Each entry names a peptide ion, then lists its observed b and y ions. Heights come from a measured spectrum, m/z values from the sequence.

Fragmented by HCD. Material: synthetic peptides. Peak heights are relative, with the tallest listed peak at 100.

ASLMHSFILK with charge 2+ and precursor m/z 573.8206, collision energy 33
147.113	92	y1
159.076	18	b2
260.197	59	y2
272.160	21	b3
372.724	41	y6^2
373.281	9	y3
403.201	2	b4
438.244	31	y7^2
494.786	23	y8^2
520.349	15	y4
538.302	35	y9^2
540.260	21	b5
607.381	60	y5
627.292	23	b6
744.440	100	y6
774.360	50	b7
875.481	74	y7
887.444	56	b8
988.565	18	y8
1000.528	11	b9
1075.597	8	y9

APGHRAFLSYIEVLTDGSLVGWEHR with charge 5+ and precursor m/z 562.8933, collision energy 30
169.097	6	b2
175.119	10	y1
312.178	12	y2
441.220	9	y3
469.254	17	b9^2
520.767	21	y9^2
550.785	62	b10^2
578.281	20	y10^2
607.327	43	b11^2
627.300	11	y4
628.805	64	y11^2
671.849	100	b12^2
684.321	69	y5
685.347	46	y12^2
721.383	23	b13^2
783.390	29	y6
896.474	12	y7
1100.564	24	b10

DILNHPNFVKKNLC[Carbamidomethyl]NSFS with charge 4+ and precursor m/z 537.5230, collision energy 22
106.050	52	y1
229.118	46	b2
253.118	7	y2
342.202	5	b3
511.956	3	b13^3
518.929	25	y13^3
602.630	9	y15^3
603.314	9	b15^3
632.325	24	b16^3
640.325	100	y16^3
653.867	4	b11^2
672.342	25	y11^2
681.347	23	b17^3
690.357	4	b6
777.890	6	y13^2
904.467	5	b15^2
951.468	4	b8

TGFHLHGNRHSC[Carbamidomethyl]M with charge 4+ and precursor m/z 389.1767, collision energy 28
150.058	84	y1
159.076	50	b2
310.089	55	y2
347.177	6	b6^2
386.529	13	b10^3
397.121	11	y3
415.539	6	b11^3
416.854	92	y10^3
431.176	19	y7^2
443.204	11	b4
465.877	22	y11^3
468.883	20	b12^3
484.884	77	y12^3
499.706	100	y8^2
510.760	17	b9^2
534.180	9	y4
556.248	82	y9^2
579.289	19	b10^2
622.805	6	b11^2
624.777	71	y10^2
804.324	8	y6
861.345	57	y7
998.404	33	y8

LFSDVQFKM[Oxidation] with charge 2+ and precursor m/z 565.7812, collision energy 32
166.053	45	y1
261.160	46	b2
294.148	56	y2
348.192	6	b3
441.217	56	y3
463.219	11	b4
509.239	3	y8^2
562.287	4	b5
569.275	29	y4
668.344	25	y5
783.371	18	y6
870.403	100	y7
1017.471	19	y8

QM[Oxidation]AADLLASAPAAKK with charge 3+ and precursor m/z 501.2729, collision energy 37
147.113	14	y1
257.671	24	y5^2
275.208	21	y2
276.101	7	b2
293.190	4	y6^2
336.706	1	y7^2
346.245	18	y3
347.138	4	b3
372.224	2	y8^2
417.282	13	y4
418.175	5	b4
428.766	1	y9^2
514.335	100	y5
533.202	27	b5
542.822	1	y11^2
585.372	20	y6
646.286	55	b6
672.404	53	y7
678.353	3	b14^2
743.441	52	y8
759.371	10	b7
830.408	1	b8
856.525	6	y9

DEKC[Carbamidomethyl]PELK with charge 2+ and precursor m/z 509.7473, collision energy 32
147.113	66	y1
245.077	20	b2
260.197	85	y2
323.665	2	y5^2
373.172	9	b3
380.153	5	b6^2
387.713	71	y6^2
389.239	6	y3
452.234	52	y7^2
486.292	89	y4
533.202	42	b4
630.255	3	b5
646.323	100	y5
759.298	28	b6
774.418	49	y6
872.382	9	b7
903.460	3	y7